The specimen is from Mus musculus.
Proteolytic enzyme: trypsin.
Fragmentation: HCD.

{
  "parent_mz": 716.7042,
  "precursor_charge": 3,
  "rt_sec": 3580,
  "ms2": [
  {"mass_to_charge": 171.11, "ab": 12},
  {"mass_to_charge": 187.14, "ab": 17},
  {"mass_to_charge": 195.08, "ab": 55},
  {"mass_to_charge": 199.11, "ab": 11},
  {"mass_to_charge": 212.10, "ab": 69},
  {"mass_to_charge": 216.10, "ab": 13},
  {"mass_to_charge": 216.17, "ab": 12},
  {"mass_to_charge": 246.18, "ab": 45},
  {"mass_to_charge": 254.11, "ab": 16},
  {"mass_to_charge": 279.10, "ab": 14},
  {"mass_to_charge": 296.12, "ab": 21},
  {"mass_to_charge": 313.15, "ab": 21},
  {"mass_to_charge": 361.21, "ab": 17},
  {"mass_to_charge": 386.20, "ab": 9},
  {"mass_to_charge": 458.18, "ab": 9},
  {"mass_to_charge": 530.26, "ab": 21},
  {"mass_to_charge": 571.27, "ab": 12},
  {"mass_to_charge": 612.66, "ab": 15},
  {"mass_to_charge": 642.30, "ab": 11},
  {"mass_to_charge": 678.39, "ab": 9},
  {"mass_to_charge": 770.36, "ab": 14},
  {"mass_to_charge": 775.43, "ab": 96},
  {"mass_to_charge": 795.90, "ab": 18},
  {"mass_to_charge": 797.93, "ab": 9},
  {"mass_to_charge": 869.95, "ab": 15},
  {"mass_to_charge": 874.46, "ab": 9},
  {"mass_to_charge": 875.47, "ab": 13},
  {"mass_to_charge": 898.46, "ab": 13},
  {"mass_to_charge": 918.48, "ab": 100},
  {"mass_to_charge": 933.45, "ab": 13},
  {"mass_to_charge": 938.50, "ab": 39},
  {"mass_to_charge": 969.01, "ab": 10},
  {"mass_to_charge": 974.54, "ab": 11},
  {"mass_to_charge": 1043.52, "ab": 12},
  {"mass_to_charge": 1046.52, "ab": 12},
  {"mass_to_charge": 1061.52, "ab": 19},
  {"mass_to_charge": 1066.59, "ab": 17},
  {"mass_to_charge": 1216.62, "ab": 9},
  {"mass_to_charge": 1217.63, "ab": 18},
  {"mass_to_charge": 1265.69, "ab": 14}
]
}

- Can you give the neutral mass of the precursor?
  2147.091 Da, found by subtracting 1.00728 from the m/z and multiplying the difference by 3.

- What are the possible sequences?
  NPTPGSSELAQKYPGFIDVK (confidence 0.99)

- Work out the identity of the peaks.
  y(2) 246.18, y(3) 361.21, y(6) 678.39, y(7) 775.43, y(8) 938.50, y(9) 1066.59, y(11) 1265.69, y(14)++ 797.93, y(16)++ 869.95, y(17)++ 918.48, y(17)+++ 612.66, y(18)++ 969.01, b(2) 212.10, b(3) 313.15, b(2)-NH3 195.08, b(3)-NH3 296.12, internal PT-CO 171.11, internal PT 199.11, internal PGFID 530.26, internal PGSSEL 571.27